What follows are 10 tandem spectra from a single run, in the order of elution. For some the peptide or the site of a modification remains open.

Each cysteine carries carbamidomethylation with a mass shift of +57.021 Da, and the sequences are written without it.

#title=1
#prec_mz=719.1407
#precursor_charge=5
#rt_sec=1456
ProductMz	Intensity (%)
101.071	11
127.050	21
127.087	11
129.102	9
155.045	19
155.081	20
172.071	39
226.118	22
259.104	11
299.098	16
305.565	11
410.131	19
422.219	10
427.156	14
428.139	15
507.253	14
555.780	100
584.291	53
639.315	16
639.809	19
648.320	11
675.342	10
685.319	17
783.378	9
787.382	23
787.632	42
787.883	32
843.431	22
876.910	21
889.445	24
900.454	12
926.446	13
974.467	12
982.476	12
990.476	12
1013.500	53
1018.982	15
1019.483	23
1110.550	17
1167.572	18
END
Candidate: unassigned
Precursor neutral mass: 3590.667 Da

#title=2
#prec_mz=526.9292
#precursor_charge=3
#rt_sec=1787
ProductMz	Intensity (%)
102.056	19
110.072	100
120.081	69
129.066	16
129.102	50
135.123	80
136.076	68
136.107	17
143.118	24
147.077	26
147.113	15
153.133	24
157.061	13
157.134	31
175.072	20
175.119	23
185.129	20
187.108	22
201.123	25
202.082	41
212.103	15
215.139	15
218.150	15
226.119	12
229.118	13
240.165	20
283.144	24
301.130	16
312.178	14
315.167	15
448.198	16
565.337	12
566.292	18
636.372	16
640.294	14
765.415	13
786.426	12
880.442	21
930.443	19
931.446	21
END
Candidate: FYHPEK(+6)DDGMLSK(+6)
Reliability: 0.30
Precursor neutral mass: 1577.766 Da
Ions assigned: 102.056 (E immonium); 110.072 (H immonium); 120.081 (F immonium); 135.123 (y1-H2O); 136.076 (Y immonium); 136.107 (y1-NH3); 153.133 (y1); 240.165 (y2); 283.144 (a2); 448.198 (b3); 566.292 (y10^2+)

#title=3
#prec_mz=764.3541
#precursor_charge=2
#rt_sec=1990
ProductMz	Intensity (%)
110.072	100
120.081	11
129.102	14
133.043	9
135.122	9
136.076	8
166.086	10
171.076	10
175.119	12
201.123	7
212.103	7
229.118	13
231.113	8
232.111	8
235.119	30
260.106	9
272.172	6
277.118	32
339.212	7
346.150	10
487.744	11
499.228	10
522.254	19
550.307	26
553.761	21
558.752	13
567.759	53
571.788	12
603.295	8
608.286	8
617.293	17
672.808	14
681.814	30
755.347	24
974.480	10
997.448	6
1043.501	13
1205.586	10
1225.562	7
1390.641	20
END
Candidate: HPERPGASAACVEF
Reliability: 0.90
Mass error: +0.0 ppm
Precursor neutral mass: 1526.694 Da
Ions assigned: 110.072 (H immonium); 120.081 (F immonium); 133.043 (C(cam) immonium); 166.086 (y1); 201.123 (VE-CO internal); 229.118 (VE internal); 232.111 (CV-CO internal); 235.119 (b2); 260.106 (CV internal); 277.118 (y2-H2O); 346.150 (b3-H2O); 487.744 (b10^2+); 558.752 (b11-H2O^2+); 567.759 (b11^2+); 608.286 (b12-H2O^2+); 617.293 (b12^2+); 672.808 (b13-H2O^2+); 681.814 (b13^2+); 755.347 (parent-H2O^2+); 974.480 (b10); 1390.641 (y13)

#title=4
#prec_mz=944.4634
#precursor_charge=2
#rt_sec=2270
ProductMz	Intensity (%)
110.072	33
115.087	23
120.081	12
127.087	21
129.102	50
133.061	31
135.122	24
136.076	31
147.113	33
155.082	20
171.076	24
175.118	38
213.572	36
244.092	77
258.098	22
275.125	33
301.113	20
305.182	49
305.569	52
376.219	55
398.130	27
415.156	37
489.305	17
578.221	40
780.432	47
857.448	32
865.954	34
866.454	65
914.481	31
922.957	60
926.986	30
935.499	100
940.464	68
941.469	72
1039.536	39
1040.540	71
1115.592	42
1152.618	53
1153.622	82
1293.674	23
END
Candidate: DQGN(deam)YRLVCGPHIASAK at M+1
Reliability: 0.75
Competing matches: DQGNYRLVCGPHIASAK at M+2, 0.15
A deamidated peptide is hard to tell from a heavier isotope of the unmodified one.
Precursor neutral mass: 1886.912 Da (M+1 peak)
Ions assigned for the first candidate: 110.072 (H immonium); 129.102 (y1-H2O); 136.076 (Y immonium); 147.113 (y1); 244.092 (b2); 301.113 (b3); 305.182 (y3); 376.219 (y4); 398.130 (b4-H2O); 489.305 (y5); 780.432 (y8); 940.464 (y9); 941.469 (y9 iso1); 1039.536 (y10); 1040.540 (y10 iso1); 1152.618 (y11); 1153.622 (y11 iso1)

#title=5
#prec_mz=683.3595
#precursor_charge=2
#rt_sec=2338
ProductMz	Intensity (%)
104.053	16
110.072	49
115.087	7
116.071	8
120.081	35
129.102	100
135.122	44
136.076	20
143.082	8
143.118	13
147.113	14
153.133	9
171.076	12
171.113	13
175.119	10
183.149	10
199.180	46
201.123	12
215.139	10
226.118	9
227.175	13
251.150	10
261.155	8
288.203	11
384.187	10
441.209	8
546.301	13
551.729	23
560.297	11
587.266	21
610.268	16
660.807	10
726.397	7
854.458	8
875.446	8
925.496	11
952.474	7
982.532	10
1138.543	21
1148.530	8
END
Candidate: KVADALANAAGHLD
Reliability: 0.90
Mass error: -0.3 ppm
Precursor neutral mass: 1364.704 Da
Ions assigned: 110.072 (H immonium); 384.187 (y3); 441.209 (y4); 560.297 (b12^2+); 854.458 (b9); 925.496 (b10); 952.474 (y10); 982.532 (b11); 1138.543 (y12)

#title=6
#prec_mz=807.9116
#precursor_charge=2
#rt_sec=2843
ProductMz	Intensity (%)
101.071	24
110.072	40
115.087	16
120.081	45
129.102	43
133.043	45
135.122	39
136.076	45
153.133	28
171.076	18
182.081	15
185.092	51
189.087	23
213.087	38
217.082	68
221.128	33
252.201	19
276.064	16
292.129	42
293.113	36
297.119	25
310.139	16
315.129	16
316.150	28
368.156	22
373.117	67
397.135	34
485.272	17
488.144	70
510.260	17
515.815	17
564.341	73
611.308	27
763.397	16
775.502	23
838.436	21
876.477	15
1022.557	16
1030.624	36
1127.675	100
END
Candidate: DPCDPPGTPEAIIVK(+6)
Reliability: 0.99
Mass error: +1.2 ppm
Precursor neutral mass: 1613.809 Da
Ions assigned: 133.043 (C(cam) immonium); 135.122 (y1-H2O); 153.133 (y1); 185.092 (a2); 213.087 (b2); 252.201 (y2); 310.139 (DPP internal); 373.117 (b3); 488.144 (b4); 515.815 (y10^2+); 564.341 (y11^2+); 775.502 (y7); 1030.624 (y10); 1127.675 (y11)

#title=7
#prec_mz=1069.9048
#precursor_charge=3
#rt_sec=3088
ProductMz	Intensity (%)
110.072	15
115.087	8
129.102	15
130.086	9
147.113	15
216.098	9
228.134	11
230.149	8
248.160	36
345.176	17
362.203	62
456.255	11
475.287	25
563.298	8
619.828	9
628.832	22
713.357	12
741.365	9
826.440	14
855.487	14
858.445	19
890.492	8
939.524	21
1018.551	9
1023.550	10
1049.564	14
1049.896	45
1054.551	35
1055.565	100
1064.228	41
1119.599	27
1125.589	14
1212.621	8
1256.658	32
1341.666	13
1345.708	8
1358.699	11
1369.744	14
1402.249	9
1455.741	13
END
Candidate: RVAEQELLDASER(cit)VQLLHTQNTSLINTK
Reliability: 0.90
Mass error: +1.0 ppm
Precursor neutral mass: 3206.693 Da
Ions assigned: 110.072 (H immonium); 129.102 (y1-H2O); 130.086 (y1-NH3); 147.113 (y1); 216.098 (NT internal); 228.134 (VQ internal); 230.149 (y2-H2O); 248.160 (y2); 345.176 (y3-NH3); 362.203 (y3); 456.255 (b4); 475.287 (y4); 563.298 (b10^2+); 619.828 (y11-H2O^2+); 628.832 (y11^2+); 713.357 (b6); 741.365 (b13-NH3^2+); 826.440 (b7); 855.487 (y15^2+); 890.492 (y8); 939.524 (b8); 1018.551 (y9); 1054.551 (b9); 1064.228 (parent-NH3^3+); 1119.599 (y10); 1125.589 (b10); 1212.621 (b11); 1256.658 (y11); 1341.666 (b12); 1358.699 (b24-NH3^2+); 1369.744 (y12)

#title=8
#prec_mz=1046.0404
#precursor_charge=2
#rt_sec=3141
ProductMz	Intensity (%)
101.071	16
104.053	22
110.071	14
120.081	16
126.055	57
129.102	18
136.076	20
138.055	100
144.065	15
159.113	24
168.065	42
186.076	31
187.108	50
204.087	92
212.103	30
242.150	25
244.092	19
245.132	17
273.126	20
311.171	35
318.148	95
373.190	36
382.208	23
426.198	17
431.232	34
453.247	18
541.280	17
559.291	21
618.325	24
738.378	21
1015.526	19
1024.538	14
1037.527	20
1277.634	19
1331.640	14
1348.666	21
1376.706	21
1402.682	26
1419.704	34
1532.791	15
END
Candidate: SVMLQIAATELEKEESR(cit)R
Reliability: 0.15
Competing matches: SVMLQIAATELEKEESRR(cit), 0.15
Too few site-determining ions to place the modification firmly.
Precursor neutral mass: 2090.066 Da
Ions assigned for the first candidate: 101.071 (Q immonium); 104.053 (M immonium); 159.113 (a2); 187.108 (b2); 318.148 (b3); 373.190 (MLQ internal); 431.232 (b4); 541.280 (b5-H2O); 559.291 (b5); 1037.527 (parent-NH3^2+); 1277.634 (y10); 1331.640 (y11-NH3); 1348.666 (y11); 1402.682 (y12-NH3); 1419.704 (y12); 1532.791 (y13)

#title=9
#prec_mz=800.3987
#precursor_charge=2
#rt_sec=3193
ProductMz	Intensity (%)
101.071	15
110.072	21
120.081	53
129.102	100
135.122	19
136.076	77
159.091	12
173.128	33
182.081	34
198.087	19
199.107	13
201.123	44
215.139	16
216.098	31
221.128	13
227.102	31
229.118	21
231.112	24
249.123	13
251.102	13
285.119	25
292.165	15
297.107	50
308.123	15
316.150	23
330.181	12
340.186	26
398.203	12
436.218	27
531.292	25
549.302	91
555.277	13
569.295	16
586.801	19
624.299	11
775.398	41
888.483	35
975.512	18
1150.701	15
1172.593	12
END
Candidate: SGYKIPELSQSLDY
Reliability: 0.99
Mass error: +0.0 ppm
Precursor neutral mass: 1598.783 Da
Ions assigned: 101.071 (Q immonium); 136.076 (Y immonium); 173.128 (LS-CO internal); 182.081 (y1); 198.087 (SQ-H2O internal); 199.107 (PE-CO internal); 201.123 (LS internal); 216.098 (SQ internal); 227.102 (PE internal); 229.118 (LD internal); 292.165 (YK internal); 297.107 (y2); 308.123 (b3); 316.150 (SLD internal); 340.186 (IPE internal); 436.218 (b4); 531.292 (b5-H2O); 549.302 (b5); 555.277 (PELSQ internal); 586.801 (b11-H2O^2+); 775.398 (b7); 888.483 (b8); 975.512 (b9); 1172.593 (b11-H2O)

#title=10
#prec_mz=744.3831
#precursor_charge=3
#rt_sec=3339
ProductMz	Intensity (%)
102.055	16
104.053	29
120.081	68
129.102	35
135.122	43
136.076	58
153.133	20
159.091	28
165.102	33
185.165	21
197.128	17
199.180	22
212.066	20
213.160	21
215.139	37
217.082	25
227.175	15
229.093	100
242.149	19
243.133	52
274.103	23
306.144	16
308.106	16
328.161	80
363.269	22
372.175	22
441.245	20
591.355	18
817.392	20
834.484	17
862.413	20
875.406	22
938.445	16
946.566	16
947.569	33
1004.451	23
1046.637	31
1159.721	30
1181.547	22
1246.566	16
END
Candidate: no reliable match
Precursor neutral mass: 2230.127 Da

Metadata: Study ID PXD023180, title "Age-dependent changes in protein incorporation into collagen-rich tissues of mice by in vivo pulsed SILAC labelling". Sample origin: Mus musculus. Experimental condition: treatment: pulsed SILAC heavy lysine diet. Protease used: trypsin. Acquired with HCD fragmentation.